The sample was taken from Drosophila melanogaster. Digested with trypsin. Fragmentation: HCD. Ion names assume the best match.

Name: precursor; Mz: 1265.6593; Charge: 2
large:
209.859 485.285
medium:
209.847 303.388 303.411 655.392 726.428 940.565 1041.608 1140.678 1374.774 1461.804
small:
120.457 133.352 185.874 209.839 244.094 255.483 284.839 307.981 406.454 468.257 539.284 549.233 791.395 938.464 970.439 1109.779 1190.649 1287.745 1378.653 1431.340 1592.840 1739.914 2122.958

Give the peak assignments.
internal-DQ 244.094, y4-NH3 468.257, y4 485.285, y6 655.392, y7 726.428, b7 791.395, b8 938.464, y9 940.565, y10 1041.608, y11 1140.678, y12 1287.745, y13 1374.774, y14 1461.804, y15 1592.840, y16 1739.914

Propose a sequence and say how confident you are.
ASLDQLYFMSSFVTTLAGIPNVR
Estimated confidence: 0.99

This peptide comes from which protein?
Aminomethyltransferase (Gcst, Q5BII9), residues 199 to 221.

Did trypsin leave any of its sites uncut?
No missed cleavages.

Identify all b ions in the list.
b7 and b8.